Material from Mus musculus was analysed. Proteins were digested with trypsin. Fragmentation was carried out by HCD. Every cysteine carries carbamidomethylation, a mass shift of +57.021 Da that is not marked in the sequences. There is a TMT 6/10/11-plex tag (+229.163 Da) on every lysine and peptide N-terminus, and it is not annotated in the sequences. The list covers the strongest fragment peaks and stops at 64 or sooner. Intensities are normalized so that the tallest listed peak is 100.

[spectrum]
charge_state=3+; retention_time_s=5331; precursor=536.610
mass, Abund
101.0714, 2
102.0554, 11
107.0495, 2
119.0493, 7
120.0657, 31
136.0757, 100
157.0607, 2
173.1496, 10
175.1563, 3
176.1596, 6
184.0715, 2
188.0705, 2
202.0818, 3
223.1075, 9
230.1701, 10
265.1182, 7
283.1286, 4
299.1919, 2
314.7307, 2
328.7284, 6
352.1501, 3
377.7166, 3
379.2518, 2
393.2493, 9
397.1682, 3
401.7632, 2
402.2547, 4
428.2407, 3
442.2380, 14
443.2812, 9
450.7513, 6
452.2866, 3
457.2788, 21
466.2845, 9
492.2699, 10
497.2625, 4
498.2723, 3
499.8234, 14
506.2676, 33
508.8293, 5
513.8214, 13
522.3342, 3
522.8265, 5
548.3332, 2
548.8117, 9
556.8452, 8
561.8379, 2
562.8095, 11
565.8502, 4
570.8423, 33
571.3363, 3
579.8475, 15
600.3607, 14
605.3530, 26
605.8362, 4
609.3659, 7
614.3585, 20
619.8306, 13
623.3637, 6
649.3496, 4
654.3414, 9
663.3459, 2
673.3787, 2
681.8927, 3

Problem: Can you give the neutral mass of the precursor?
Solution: With 1.00728 as the proton mass, (m/z − 1.00728) × 3 = 1606.808 Da.

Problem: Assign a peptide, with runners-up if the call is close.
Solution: S(+79.97)KEQLNSYT (very high)

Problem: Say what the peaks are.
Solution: {"y1": 120.0657, "y2": 283.1286, "b1": 397.1682, "b2(2+)": 377.7166, "b3(2+)": 442.2380, "b4(2+)": 506.2676, "b5(2+)": 562.8095, "b6(2+)": 619.8306, "b7(2+)": 663.3459, "y1-H2O": 102.0554, "y2-H2O": 265.1182, "y3-H2O": 352.1501, "b2-H3PO4(2+)": 328.7284, "b3-H3PO4(2+)": 393.2493, "b4-H3PO4(2+)": 457.2788, "b4-H2O(2+)": 497.2625, "b5-H3PO4(2+)": 513.8214, "b6-H3PO4(2+)": 570.8423, "b7-H3PO4(2+)": 614.3585, "b7-H2O(2+)": 654.3414, "internal NS-H2O": 184.0715, "internal NS": 202.0818, "imm(Q)": 101.0714, "imm(Y)": 136.0757, "intact tag": 230.1701}